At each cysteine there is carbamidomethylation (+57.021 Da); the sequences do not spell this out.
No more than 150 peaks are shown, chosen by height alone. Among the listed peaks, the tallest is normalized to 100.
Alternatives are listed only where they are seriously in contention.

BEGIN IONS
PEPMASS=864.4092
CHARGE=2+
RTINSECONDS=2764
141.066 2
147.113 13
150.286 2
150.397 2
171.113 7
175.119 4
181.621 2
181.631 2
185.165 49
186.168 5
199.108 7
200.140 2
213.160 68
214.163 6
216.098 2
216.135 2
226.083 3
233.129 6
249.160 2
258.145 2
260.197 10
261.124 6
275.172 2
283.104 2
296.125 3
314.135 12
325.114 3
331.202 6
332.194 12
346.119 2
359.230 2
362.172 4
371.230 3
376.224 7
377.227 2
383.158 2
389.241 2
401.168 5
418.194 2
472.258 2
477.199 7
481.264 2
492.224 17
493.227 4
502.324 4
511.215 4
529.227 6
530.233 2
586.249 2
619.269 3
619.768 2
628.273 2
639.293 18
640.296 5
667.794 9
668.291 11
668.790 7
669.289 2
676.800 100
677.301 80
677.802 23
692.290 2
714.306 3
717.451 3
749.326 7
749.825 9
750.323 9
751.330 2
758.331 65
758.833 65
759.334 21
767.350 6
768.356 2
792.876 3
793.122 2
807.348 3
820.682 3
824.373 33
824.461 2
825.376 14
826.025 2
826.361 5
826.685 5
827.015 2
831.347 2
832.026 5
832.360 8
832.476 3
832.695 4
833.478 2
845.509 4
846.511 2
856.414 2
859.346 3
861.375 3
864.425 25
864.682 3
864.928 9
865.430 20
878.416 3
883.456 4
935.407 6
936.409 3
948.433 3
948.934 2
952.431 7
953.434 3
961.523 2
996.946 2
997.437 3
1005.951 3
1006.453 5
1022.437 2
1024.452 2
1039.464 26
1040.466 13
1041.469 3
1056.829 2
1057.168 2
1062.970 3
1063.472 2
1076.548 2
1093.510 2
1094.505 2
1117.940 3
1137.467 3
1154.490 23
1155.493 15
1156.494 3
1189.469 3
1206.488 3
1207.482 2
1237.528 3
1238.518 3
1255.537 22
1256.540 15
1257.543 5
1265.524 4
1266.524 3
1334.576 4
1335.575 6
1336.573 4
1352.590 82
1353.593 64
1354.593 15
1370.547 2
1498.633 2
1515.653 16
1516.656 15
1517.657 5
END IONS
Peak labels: 147.113 = y1; 275.172 = y2; 332.194 = y3; 492.224 = y4; 639.293 = y5; 767.350 = y6; 824.373 = y7; 952.431 = y8; 1039.464 = y9; 1154.490 = y10; 1255.537 = y11; 628.273 = y11^2+; 1352.590 = y12; 676.800 = y12^2+; 1515.653 = y13; 758.331 = y13^2+; 213.160 = b2; 376.224 = b3; 258.145 = y2-NH3; 807.348 = y7-NH3; 935.407 = y8-NH3; 1022.437 = y9-NH3; 1137.467 = y10-NH3; 1237.528 = y11-H2O; 1238.518 = y11-NH3; 619.269 = y11-H2O^2+; 1334.576 = y12-H2O; 1335.575 = y12-NH3; 667.794 = y12-H2O^2+; 668.291 = y12-NH3^2+; 1498.633 = y13-NH3; 749.326 = y13-H2O^2+; 749.825 = y13-NH3^2+; 185.165 = a2; 171.113 = internal-PT-CO; 199.108 = internal-PT; 216.098 = internal-SQ; 233.129 = internal-YP-CO; 261.124 = internal-YP; 296.125 = internal-PTD-H2O; 314.135 = internal-PTD; 346.119 = internal-CGQ; 362.172 = internal-YPT; 401.168 = internal-PTDS; 477.199 = internal-YPTD; 529.227 = internal-PTDSQ; 586.249 = internal-PTDSQG; 186.168 = a2 13C; 214.163 = b2 13C; 377.227 = b3 13C; 493.227 = y4 13C; 530.233 = internal-PTDSQ 13C; 619.768 = y11-H2O^2+ 13C; 640.296 = y5 13C; 668.790 = y12-NH3^2+ 13C; 669.289 = y12-NH3^2+ 13C2; 677.301 = y12^2+ 13C; 677.802 = y12^2+ 13C2; 750.323 = y13-NH3^2+ 13C; 758.833 = y13^2+ 13C; 759.334 = y13^2+ 13C2; 768.356 = y6 13C; 825.376 = y7 13C; 936.409 = y8-NH3 13C; 953.434 = y8 13C; 1040.466 = y9 13C; 1041.469 = y9 13C2; 1155.493 = y10 13C; 1156.494 = y10 13C2; 1256.540 = y11 13C; 1257.543 = y11 13C2; 1336.573 = y12-NH3 13C; 1353.593 = y12 13C; 1354.593 = y12 13C2; 1516.656 = y13 13C; 1517.657 = y13 13C2
Rank 1: VIYPTDSQGQFCGQK (high, 99%)
Chemical formula: C75H114N20O25S; Calculated mass: 1726.7985 Da; Error: +3.1 ppm

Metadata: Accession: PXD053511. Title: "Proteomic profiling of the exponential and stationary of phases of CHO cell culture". The sample material stems from Cricetulus griseus. Recorded for this sample: strain: CHO-K1GS (non-antibody producing); material: cell pellet; medium: CD FortiCHO with 4 mM L-glutamine; treatment: cycloheximide before harvest; dose: 100 µg/ml for 5 min; time: 96 h (exponential phase). Proteins were digested with trypsin. Instrument used: Orbitrap Eclipse. Fragmentation used: HCD.